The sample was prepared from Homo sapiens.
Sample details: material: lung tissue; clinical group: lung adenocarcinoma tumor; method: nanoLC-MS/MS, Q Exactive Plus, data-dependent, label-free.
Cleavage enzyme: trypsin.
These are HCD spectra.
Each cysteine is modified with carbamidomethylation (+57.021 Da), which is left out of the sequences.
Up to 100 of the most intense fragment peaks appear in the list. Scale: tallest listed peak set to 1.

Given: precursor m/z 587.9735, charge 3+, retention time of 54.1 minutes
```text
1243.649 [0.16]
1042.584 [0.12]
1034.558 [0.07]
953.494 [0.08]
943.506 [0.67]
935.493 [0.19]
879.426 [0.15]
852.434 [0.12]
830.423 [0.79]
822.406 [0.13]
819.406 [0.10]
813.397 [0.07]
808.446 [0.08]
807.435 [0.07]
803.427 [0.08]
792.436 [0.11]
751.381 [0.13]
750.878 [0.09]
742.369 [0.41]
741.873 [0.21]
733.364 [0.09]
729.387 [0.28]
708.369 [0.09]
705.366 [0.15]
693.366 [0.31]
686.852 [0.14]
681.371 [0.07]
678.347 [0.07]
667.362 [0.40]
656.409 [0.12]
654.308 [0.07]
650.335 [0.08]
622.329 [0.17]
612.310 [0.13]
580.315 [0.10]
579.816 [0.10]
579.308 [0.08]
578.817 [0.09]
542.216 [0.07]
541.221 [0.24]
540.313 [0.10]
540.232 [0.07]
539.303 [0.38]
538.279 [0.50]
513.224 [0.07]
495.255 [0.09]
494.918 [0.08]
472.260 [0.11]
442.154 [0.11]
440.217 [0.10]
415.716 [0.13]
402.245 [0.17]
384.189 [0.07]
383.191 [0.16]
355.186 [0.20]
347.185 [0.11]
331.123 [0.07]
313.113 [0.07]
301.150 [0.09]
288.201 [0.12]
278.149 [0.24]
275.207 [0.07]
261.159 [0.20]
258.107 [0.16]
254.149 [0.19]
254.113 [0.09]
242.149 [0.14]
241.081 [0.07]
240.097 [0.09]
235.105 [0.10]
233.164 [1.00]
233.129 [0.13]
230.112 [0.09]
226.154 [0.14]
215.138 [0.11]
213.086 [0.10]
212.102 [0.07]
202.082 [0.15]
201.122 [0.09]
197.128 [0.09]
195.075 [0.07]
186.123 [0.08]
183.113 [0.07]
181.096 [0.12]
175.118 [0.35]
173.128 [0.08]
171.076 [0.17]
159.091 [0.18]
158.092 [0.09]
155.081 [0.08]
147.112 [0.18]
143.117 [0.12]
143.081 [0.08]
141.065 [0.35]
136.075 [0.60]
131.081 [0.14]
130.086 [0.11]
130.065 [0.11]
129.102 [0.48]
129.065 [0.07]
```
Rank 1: FLQESNVLYQHNLR as its M+1 isotope (confidence 0.90)
Chemical formula: C79H121N23O23
Calculated mass: 1759.9006 Da
Intensity explained: 46%
Bond coverage: 12 of 13
Protein: Signal transducer and activator of transcription 3 (STAT3, P40763)
Position in protein: 71-84
Order not shown by the fragments: F1-L2
What each peak is:
175.12: y1
288.20: y2
402.25: y3
539.30: y4
667.36: y5
830.42: y6
415.72: y6²⁺
943.51: y7
472.26: y7²⁺
1042.58: y8
578.82: y9²⁺
1243.65: y10
622.33: y10²⁺
686.85: y11²⁺
750.88: y12²⁺
261.16: b2
158.09: y1-NH3
650.34: y5-NH3
813.40: y6-NH3
741.87: y12-H2O²⁺
742.37: y12-NH3²⁺
233.16: a2
202.08: int. SN
230.11: int. QE-CO
240.10: int. QE-H2O
242.15: int. LQ
258.11: int. QE
301.15: int. SNV
313.11: int. ESN-H2O
331.12: int. ESN
136.08: imm Y
751.38: y12²⁺+i